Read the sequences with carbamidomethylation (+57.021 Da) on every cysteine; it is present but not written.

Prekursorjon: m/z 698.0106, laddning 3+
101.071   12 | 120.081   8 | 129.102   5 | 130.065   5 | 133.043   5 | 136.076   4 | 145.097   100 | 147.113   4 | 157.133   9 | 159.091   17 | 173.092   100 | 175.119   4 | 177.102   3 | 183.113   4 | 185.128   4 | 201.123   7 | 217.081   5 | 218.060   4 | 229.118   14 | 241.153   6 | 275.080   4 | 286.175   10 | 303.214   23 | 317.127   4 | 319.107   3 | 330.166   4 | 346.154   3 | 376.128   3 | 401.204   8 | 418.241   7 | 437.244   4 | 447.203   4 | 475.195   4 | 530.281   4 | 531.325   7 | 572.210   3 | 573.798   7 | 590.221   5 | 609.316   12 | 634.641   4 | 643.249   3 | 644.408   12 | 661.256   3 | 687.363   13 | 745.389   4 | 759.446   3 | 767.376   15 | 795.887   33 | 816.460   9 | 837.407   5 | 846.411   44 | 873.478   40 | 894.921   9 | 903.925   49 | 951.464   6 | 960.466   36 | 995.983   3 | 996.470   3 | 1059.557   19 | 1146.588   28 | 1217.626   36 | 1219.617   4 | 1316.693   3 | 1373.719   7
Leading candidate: TALDTGCGVASWGGDLLDRK
Est. probability: 99%
Mods: only the fixed ones
Elemental formula: C88H142N26O31S
Mass error: +2.1 ppm
Bonds covered: 18 of 19
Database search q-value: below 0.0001
Identified fragments:
- 129.102: y_1-H2O
- 133.043: C(cam) immonium
- 145.097: a_2
- 147.113: y_1
- 157.133: int. AL-CO
- 159.091: W immonium
- 173.092: b_2
- 185.128: int. AL
- 201.123: int. LD-CO
- 217.081: int. DT
- 218.060: int. GC
- 229.118: int. LD
- 275.080: int. GCG
- 286.175: b_3
- 303.214: y_2
- 317.127: int. CGV
- 319.107: int. TGC
- 330.166: int. LDT
- 376.128: int. TGCG
- 401.204: b_4
- 418.241: y_3
- 437.244: y_8^2
- 530.281: y_9^2
- 531.325: y_4
- 573.798: y_10^2
- 609.316: y_11^2
- 644.408: y_5
- 687.363: y_13^2
- 767.376: y_14^2
- 795.887: y_15^2
- 816.460: y_7
- 837.407: y_16-H2O^2
- 846.411: y_16^2
- 873.478: y_8
- 894.921: y_17-H2O^2
- 903.925: y_17^2
- 951.464: y_18-H2O^2
- 960.466: y_18^2
- 995.983: y_19^2
- 1059.557: y_9
- 1146.588: y_10
- 1217.626: y_11
- 1316.693: y_12
- 1373.719: y_13

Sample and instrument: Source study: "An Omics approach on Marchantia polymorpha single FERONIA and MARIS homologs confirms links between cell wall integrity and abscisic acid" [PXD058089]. Organism of origin: Marchantia polymorpha. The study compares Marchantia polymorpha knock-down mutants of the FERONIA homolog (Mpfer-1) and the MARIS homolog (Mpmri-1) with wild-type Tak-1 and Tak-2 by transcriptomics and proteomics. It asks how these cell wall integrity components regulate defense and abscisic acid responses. Sample conditions: run type: fraction series; material: thallus with rhizoids; pooled conditions: Tak-1, Tak-2, Mpfer-1, Mpmri-1; extract: strong cation exchange fractionation; fraction: SCX fraction 8. Protease for the digest: trypsin. Mass spectrometer: Q Exactive Plus. Fragmentation method: HCD.